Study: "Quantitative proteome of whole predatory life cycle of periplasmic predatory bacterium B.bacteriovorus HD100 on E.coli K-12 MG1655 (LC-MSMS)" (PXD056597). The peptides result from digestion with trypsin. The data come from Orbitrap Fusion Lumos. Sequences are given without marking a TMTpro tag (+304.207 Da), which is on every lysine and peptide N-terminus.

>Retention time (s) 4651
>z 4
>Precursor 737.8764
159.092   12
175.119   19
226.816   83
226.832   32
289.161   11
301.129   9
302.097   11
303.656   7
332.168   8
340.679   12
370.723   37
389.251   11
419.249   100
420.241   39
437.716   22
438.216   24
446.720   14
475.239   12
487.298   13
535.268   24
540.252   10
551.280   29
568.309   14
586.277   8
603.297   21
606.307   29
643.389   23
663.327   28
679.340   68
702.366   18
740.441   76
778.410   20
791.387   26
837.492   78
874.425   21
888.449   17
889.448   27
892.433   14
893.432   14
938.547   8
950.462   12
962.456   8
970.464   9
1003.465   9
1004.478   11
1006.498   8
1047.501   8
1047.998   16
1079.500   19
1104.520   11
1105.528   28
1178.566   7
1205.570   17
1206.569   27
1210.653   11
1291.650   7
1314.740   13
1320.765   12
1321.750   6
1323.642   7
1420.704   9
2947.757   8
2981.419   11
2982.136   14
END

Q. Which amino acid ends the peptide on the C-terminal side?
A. That is arginine (R).

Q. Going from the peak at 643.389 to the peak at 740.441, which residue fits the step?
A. For a gap of 97.052, the match is proline (P), with residue mass 97.053.

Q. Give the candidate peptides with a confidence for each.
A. DMQVGDEVLFYHSNATPPGVAGIAR
Chance of being right: 98%

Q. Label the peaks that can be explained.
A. 175.119 -> y1, 487.298 -> y5, 643.389 -> y7, 740.441 -> y8, 370.723 -> y8^2, 837.492 -> y9, 419.249 -> y9^2, 938.547 -> y10, 1210.653 -> y13, 420.241 -> b1, 551.280 -> b2, 679.340 -> b3, 778.410 -> b4, 950.462 -> b6, 1079.500 -> b7, 1178.566 -> b8, 1291.650 -> b9, 970.464 -> b14^2, 1420.704 -> b10-H2O, 1047.501 -> b16-H2O^2, 1047.998 -> b16-NH3^2, 301.129 -> YH internal, 302.097 -> GDE internal
Probably co-isolated: DDAGQTLTTDWVQWNR/3 at m/z 737.36, with 289.161 -> y2, 475.239 -> y3, 535.268 -> b2, 603.297 -> y4, 606.307 -> b3, 663.327 -> b4, 702.366 -> y5, 791.387 -> b5, 888.449 -> y6, 892.433 -> b6, 1104.520 -> y8, 1205.570 -> y9